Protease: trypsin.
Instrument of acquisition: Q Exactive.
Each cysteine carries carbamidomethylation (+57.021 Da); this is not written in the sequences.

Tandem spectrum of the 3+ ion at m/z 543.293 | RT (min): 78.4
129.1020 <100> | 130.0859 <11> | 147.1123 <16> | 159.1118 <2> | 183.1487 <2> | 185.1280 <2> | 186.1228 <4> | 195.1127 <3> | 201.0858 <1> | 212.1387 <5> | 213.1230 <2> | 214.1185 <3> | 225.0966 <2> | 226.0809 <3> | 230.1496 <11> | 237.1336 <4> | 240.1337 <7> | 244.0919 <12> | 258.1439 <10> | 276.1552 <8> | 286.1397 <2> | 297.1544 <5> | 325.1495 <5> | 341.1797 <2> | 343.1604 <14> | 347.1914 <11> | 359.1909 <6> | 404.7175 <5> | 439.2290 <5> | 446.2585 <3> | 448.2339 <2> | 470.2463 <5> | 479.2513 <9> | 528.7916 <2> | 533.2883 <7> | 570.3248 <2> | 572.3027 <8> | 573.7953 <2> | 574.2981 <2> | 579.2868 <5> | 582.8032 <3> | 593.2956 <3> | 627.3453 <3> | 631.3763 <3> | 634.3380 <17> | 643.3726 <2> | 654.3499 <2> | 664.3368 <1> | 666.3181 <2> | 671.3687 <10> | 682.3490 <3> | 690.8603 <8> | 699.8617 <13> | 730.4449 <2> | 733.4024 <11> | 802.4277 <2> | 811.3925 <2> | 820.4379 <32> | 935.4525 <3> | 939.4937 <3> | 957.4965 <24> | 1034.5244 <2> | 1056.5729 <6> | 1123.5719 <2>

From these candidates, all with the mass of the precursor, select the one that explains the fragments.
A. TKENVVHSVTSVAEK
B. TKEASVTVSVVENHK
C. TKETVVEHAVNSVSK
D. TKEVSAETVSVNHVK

A

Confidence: near certain, 99%
Ions assigned: {"147.1123": "y1+", "276.1552": "y2+", "347.1914": "y3+", "446.2585": "y4+", "533.2883": "y5+", "634.3380": "y6+", "733.4024": "y7+", "820.4379": "y8+", "957.4965": "y9+", "479.2513": "y9++", "1056.5729": "y10+", "699.8617": "y13++", "230.1496": "b2+", "359.1909": "b3+", "572.3027": "b5+", "671.3687": "b6+", "404.7175": "b7++", "448.2339": "b8++", "129.1020": "y1-H2O+", "130.0859": "y1-NH3+", "258.1439": "y2-H2O+", "802.4277": "y8-H2O+", "939.4937": "y9-H2O+", "470.2463": "y9-H2O++", "690.8603": "y13-H2O++", "212.1387": "b2-H2O+", "213.1230": "b2-NH3+", "341.1797": "b3-H2O+", "654.3499": "b6-NH3+", "439.2290": "b8-H2O++", "582.8032": "b11-H2O++", "643.3726": "a6+", "186.1228": "internal NV-CO", "201.0858": "internal AE", "214.1185": "internal NV", "225.0966": "internal HS", "226.0809": "internal EN-H2O", "237.1336": "internal VH", "244.0919": "internal EN", "325.1495": "internal ENV-H2O", "343.1604": "internal ENV"}